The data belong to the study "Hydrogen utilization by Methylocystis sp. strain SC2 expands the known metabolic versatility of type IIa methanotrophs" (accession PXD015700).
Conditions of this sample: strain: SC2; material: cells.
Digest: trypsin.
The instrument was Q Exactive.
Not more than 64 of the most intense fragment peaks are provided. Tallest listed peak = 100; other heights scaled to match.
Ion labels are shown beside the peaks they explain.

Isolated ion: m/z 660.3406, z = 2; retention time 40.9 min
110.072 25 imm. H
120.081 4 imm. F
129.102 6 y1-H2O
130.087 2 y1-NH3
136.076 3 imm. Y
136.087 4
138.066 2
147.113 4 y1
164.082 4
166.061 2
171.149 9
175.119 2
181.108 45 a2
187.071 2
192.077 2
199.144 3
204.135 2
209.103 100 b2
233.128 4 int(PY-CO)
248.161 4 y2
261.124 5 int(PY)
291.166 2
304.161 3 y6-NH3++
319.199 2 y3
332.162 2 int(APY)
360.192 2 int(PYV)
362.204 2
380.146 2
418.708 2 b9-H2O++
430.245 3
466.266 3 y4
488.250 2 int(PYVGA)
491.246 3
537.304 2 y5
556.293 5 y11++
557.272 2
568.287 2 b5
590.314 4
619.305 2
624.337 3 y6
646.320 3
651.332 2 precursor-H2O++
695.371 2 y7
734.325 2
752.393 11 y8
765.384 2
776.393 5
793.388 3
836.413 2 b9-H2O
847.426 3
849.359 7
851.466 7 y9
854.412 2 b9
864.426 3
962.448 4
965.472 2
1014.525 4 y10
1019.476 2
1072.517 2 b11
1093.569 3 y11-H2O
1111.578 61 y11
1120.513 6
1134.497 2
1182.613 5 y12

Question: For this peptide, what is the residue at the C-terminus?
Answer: Lysine [K].

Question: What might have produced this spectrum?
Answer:
* HAPYVGASAFATK 0.99

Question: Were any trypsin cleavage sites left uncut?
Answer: Count: 0.